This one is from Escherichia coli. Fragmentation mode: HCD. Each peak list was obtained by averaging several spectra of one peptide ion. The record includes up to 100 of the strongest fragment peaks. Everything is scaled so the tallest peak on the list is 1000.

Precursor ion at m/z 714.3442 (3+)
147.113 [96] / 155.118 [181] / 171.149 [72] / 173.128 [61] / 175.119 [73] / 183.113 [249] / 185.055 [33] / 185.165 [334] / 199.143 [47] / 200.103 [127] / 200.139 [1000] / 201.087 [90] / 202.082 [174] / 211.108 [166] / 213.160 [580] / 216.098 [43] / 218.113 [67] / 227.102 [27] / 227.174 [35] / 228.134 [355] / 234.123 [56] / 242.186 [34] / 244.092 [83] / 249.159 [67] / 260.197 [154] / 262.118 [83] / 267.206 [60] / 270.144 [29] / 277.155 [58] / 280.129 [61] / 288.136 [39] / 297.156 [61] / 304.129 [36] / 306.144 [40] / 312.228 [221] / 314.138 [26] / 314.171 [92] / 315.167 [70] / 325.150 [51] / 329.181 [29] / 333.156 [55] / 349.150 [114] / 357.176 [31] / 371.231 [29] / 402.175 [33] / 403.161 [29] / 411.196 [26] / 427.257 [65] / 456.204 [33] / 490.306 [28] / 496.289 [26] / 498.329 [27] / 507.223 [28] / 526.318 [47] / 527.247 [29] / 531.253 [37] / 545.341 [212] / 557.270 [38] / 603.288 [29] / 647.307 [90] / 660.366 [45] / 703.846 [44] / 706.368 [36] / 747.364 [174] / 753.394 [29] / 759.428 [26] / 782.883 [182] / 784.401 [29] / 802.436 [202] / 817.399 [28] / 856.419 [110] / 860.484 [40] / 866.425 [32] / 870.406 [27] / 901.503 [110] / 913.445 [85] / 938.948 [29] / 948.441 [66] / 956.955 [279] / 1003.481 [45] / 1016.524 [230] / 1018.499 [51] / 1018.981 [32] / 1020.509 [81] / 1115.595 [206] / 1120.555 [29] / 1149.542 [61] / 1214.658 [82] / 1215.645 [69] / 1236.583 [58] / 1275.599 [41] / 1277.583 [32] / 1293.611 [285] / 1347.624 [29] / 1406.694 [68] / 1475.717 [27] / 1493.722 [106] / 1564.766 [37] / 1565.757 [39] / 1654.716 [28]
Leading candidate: NLSN[Deamidated]FASLGSEC[Carbamidomethyl]TVDRELK (98%)
PTMs: deamidation on N4 and carbamidomethylation on C12
Theoretical neutral mass: 2140.0106 Da
Explained intensity: 42%
Bonds covered: 16 of 18
Source protein: Glyoxalase ElbB (elbB, P0ABU5)
Position in protein: 100-118
Residues whose order the peaks leave open: N1-L2, R16-E17
Peak annotations: 200.14 a2 | 228.13 b2 | 1293.61 y11 | 545.34 y4 | 782.88 y14(2+) | 747.36 y13(2+) | 211.11 b2-NH3 | 260.20 y2 | 856.42 y15(2+) | 1493.72 y13 | 147.11 y1 | 647.31 y11(2+) | 1020.51 y8 | 315.17 b3 | 1406.69 y12 | 948.44 y17-H2O(2+) | 1149.54 y9 | 297.16 b3-H2O | 1236.58 y10 | 1003.48 y8-NH3 | 660.37 y5 | 703.85 y12(2+) | 1275.60 y11-H2O | 860.48 y7 | 306.14 internal FAS | 1565.76 y14 M+1 | 288.14 internal FAS-H2O | 1564.77 y14 | 242.19 y2-H2O | 371.23 y3-H2O | 329.18 internal ASLG | 1475.72 y13-H2O | 759.43 y6